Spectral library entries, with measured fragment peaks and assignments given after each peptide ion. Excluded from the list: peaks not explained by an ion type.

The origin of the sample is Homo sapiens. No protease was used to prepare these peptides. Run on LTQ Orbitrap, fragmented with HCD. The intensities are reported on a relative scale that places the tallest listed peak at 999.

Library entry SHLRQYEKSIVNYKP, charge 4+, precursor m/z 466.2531
• 110.071:116 = imm H
• 116.070:999 = y1
• 136.075:519 = imm Y
• 197.102:120 = a2
• 225.097:520 = b2
• 244.164:156 = y2
• 338.181:110 = b3
• 457.724:127 = b7(2+)
• 521.270:232 = y4
• 521.773:238 = b8(2+)
• 556.283:225 = b9-H2O(2+)
• 565.289:451 = b9(2+)
• 612.820:84 = b10-H2O(2+)
• 620.338:137 = y5
• 621.833:120 = b10(2+)
• 671.368:83 = b11(2+)
• 719.867:61 = b12-NH3(2+)
• 728.384:81 = b12(2+)
• 785.397:79 = b6
• 914.444:284 = b7
Conf.: firm

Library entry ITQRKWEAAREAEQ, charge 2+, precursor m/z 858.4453
• 147.076:57 = y1
• 258.107:65 = y2-H2O
• 499.300:112 = b4
• 609.292:34 = y10(2+)
• 610.366:30 = b5-NH3
• 620.850:42 = b10(2+)
• 627.390:47 = b5
• 676.848:28 = b11-NH3(2+)
• 685.367:43 = b11(2+)
• 687.349:56 = y11(2+)
• 703.334:31 = y6
• 712.369:44 = b12-NH3(2+)
• 720.890:38 = b12(2+)
• 742.861:30 = y12-NH3(2+)
• 751.376:39 = y12(2+)
• 774.368:237 = y7
• 776.894:86 = b13-NH3(2+)
• 785.407:469 = b13(2+)
• 793.386:100 = y13-NH3(2+)
• 801.906:30 = y13(2+)
• 849.434:373 = precursor-H2O(2+)
• 849.929:999 = precursor-NH3(2+)
• 903.414:70 = y8
• 914.512:38 = a7
• 942.515:168 = b7
• 1013.552:35 = b8
• 1084.577:38 = b9
• 1089.492:158 = y9
• 1217.580:215 = y10
Conf.: firm

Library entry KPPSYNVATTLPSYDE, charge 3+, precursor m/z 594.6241
• 130.049:375 = y1-H2O
• 136.075:927 = imm Y
• 148.060:876 = y1
• 226.154:114 = b2
• 245.076:276 = y2-H2O
• 263.086:712 = y2
• 330.144:167 = PSY-H2O internal
• 344.175:75 = b6(2+)
• 348.153:115 = PSY internal
• 366.128:99 = SYD internal
• 393.709:80 = b7(2+)
• 426.148:113 = y3
• 463.181:999 = PSYD internal
• 521.267:128 = b10-H2O(2+)
• 559.251:93 = PPSYN internal
• 573.304:94 = b5
• 592.222:122 = y5-H2O
• 610.233:729 = y5
• 658.316:162 = PPSYNV internal
• 670.317:85 = b6-NH3
• 687.345:516 = b6
• 723.318:88 = y6
• 786.411:508 = b7
• 857.452:223 = b8
• 940.482:114 = b9-H2O
• 958.495:125 = b9
• 1041.531:202 = b10-H2O
• 1059.544:244 = b10
• 1154.617:259 = b11-H2O
• 1172.630:309 = b11
• 1173.628:336 = b11 isotope
Conf.: firm